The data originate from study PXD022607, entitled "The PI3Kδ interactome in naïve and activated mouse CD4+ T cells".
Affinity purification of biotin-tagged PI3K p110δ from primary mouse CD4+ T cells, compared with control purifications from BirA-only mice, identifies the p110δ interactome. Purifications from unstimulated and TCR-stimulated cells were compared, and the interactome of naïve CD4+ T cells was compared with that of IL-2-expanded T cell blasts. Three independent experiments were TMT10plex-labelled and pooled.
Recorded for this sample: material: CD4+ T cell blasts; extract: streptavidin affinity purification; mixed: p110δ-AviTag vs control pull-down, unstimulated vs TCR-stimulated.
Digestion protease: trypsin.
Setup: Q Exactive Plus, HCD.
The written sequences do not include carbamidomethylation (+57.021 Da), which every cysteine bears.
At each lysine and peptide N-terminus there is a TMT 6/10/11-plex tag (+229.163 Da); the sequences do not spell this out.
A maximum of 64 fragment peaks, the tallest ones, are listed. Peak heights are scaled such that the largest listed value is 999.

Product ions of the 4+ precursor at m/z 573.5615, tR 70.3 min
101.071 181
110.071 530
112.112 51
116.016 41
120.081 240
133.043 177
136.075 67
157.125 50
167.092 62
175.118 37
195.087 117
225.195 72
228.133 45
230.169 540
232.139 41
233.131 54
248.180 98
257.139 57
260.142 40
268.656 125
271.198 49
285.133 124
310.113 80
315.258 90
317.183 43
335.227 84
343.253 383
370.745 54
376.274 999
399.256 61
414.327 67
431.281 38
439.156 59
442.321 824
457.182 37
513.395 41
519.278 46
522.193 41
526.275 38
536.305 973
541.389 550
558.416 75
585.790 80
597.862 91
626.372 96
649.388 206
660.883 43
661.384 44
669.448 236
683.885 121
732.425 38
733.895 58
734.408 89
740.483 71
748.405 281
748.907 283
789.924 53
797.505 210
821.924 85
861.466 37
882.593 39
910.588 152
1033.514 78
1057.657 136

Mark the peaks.
376.274: y1 +K, 536.305: y2 +C, 268.656: y2++, 649.388: y3 +L, 343.253: b1 +L, 442.321: b2 +V, 541.389: b3 +V, 669.448: b4 +Q, 740.483: b5 +A, 797.505: b6 +G, 910.588: b7 +L, 1057.657: b8 +F, 597.862: b9++ +H, 626.372: b10++ +G, 683.885: b11++ +N[+0.9840], 748.405: b12++ +E, 821.924: b13++ +M[+15.9949], 519.278: y2-NH3, 260.142: y2-NH3++, 732.425: y4-CH4SO, 861.466: y5-CH4SO, 1033.514: y7-CH4SO, 315.258: a1, 414.327: a2, 513.395: a3, 882.593: a7, 167.092: internal HG-CO, 195.087: internal HG, 228.133: internal VQ, 257.139: internal FH-CO, 285.133: internal FH, 310.113: internal HGN[+0.9840], 439.156: internal HGN[+0.9840]E, 457.182: internal FHGN[+0.9840], 101.071: immonium Q, 110.071: immonium H, 120.081: immonium F, 133.043: immonium C(cam), 230.169: intact tag, 748.907: b12++ isotope

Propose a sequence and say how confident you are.
LVVQAGLFHGN[+0.9840]EM[+15.9949]LCK
Confidence in the match: 98%
Close rivals: none found

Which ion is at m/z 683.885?
m/z: 683.885 | Ion: b11++ | Description: the first 11 residues (LVVQAGLFHGN), charge 2+

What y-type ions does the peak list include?
y1, y2 and y3.

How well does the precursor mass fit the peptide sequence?
The calculated value is m/z 573.5628, and the resulting error is -2.2 ppm.

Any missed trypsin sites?
No missed sites.